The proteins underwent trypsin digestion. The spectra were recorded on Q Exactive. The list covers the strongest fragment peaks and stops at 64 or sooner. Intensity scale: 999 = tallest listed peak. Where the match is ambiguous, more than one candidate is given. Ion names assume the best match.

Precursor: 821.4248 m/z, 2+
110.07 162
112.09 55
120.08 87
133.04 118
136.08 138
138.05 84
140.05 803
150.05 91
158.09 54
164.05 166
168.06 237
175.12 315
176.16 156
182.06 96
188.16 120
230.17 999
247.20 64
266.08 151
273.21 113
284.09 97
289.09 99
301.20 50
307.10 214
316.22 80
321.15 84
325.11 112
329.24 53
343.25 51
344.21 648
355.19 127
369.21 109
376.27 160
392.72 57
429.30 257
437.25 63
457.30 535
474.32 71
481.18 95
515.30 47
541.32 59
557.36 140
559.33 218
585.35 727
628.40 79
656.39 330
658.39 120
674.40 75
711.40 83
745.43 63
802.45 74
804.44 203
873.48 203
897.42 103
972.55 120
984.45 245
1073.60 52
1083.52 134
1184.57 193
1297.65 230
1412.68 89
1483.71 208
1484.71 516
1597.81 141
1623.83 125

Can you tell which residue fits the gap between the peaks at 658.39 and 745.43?
Here the gap is 87.04, a match for serine (S) with its residue mass of 87.03.

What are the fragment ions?
175.12 [y1]; 897.42 [y8]; 984.45 [y9]; 1083.52 [y10]; 1184.57 [y11]; 1297.65 [y12]; 559.33 [b3]; 658.39 [b4]; 745.43 [b5]; 802.45 [b6]; 873.48 [b7]; 972.55 [b8]; 1073.60 [b9]; 158.09 [y1-NH3]; 321.15 [y2-NH3]; 481.18 [y3-NH3]; 541.32 [b3-H2O]; 112.09 [imm R-NH3]; 133.04 [imm C(cam)]; 136.08 [imm Y]; 230.17 [whole tag]

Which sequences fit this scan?
(+229.16)-DLTVSGAVTAC(+57.02)YR [99%]